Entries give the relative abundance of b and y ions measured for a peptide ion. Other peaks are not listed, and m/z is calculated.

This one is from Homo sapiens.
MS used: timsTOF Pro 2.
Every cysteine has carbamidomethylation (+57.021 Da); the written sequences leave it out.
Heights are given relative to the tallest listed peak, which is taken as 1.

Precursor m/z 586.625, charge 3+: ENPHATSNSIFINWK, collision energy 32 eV
> 1280.663=0.211 y11
> 938.396=0.136 b9
> 907.504=0.422 y7
> 851.364=0.075 b8
> 820.472=0.272 y6
> 757.891=0.354 y13^2
> 737.321=0.544 b7
> 707.388=0.789 y5
> 656.320=0.272 b12^2
> 650.289=0.918 b6
> 560.319=0.877 y4
> 549.242=0.619 b5
> 447.235=1.000 y3
> 333.192=0.687 y2
> 244.093=0.204 b2

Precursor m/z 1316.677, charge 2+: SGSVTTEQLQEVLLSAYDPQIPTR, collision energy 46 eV
> 1472.811=0.566 y13
> 1373.742=0.349 y12
> 1372.695=0.614 b13
> 1259.611=0.819 b12
> 1160.543=0.759 b11
> 1147.574=0.879 y10
> 1060.542=0.374 y9
> 826.442=1.000 y7
> 711.415=0.458 y6
> 533.257=0.807 b6
> 486.303=0.687 y4
> 373.219=0.916 y3

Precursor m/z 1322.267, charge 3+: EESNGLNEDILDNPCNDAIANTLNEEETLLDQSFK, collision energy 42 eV
> 1668.265=0.393 y29^2
> 1489.208=0.810 y26^2
> 1443.623=0.690 b13
> 1432.666=0.667 y25^2
> 1376.124=0.607 y24^2
> 1338.642=0.119 y11
> 1329.580=0.488 b12
> 1318.611=0.679 y23^2
> 1261.589=0.810 y22^2
> 1214.554=0.357 b11
> 1101.469=0.107 b10
> 1076.026=0.845 y19^2
> 926.452=0.833 y16^2
> 850.467=0.107 y7
> 744.316=0.274 b7
> 737.383=0.488 y6
> 630.273=0.797 b6
> 624.299=0.571 y5
> 517.189=0.619 b5
> 509.272=1.000 y4
> 294.181=0.548 y2

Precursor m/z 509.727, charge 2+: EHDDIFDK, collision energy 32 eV
> 752.346=1.000 y6
> 637.319=0.490 y5
> 610.247=0.817 b5
> 522.292=0.644 y4
> 497.163=0.183 b4
> 409.208=0.894 y3
> 382.136=0.510 b3
> 267.109=0.865 b2
> 262.140=0.789 y2

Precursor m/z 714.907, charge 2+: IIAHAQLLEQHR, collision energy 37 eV
> 1202.639=0.467 y10
> 1131.602=0.337 y9
> 1117.636=0.261 b10
> 994.543=0.598 y8
> 923.506=0.207 y7
> 860.535=0.391 b8
> 795.447=0.772 y6
> 747.451=0.457 b7
> 682.363=0.685 y5
> 634.367=0.772 b6
> 569.279=0.837 y4
> 506.309=0.543 b5
> 440.236=0.217 y3
> 435.271=0.815 b4
> 312.178=0.870 y2
> 298.213=1.000 b3

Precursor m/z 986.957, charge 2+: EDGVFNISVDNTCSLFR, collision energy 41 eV
> 1572.748=0.500 y13
> 1425.679=0.576 y12
> 1198.552=0.283 y10
> 1111.520=0.755 y9
> 1076.490=0.377 b10
> 1012.452=0.104 y8
> 961.463=0.198 b9
> 897.425=0.387 y7
> 783.382=0.368 y6
> 775.362=1.000 b7
> 682.334=0.519 y5
> 662.278=0.094 b6
> 522.303=0.679 y4
> 401.167=0.651 b4

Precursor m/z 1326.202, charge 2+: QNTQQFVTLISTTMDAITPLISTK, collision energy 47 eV
> 1260.658=0.695 b11
> 1173.626=0.200 b10
> 1060.542=1.000 b9
> 872.545=0.726 y8
> 846.410=0.095 b7
> 759.461=0.442 y7
> 747.342=0.695 b6
> 658.413=0.579 y6
> 472.215=0.400 b4
> 448.277=0.263 y4
> 335.193=0.748 y3

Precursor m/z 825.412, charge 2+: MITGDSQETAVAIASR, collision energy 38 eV
> 1405.692=0.145 y14
> 1304.644=0.333 y13
> 1204.551=0.558 b12
> 1132.596=0.420 y11
> 1045.564=0.225 y10
> 1034.446=0.442 b10
> 963.409=0.275 b9
> 917.505=0.188 y9
> 788.462=0.442 y8
> 733.319=0.304 b7
> 687.415=0.355 y7
> 616.378=0.145 y6
> 605.260=0.565 b6
> 518.228=0.819 b5
> 517.309=0.341 y5
> 446.272=0.196 y4
> 403.201=0.420 b4
> 346.180=0.406 b3
> 333.188=0.819 y3
> 262.151=0.297 y2
> 245.132=1.000 b2

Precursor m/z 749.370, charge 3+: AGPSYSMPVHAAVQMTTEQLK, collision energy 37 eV
> 1219.635=0.321 y11
> 1169.541=0.343 b12
> 1148.598=0.336 y10
> 1088.032=0.530 y20^2
> 1077.561=0.604 y9
> 978.492=0.284 y8
> 967.479=0.403 y17^2
> 890.408=0.246 b9
> 885.948=0.500 y16^2
> 850.434=0.448 y7
> 842.431=1.000 y15^2
> 776.911=0.485 y14^2
> 719.393=0.418 y6
> 678.851=0.940 y12^2
> 634.808=0.582 b13^2
> 618.346=0.388 y5
> 517.298=0.291 y4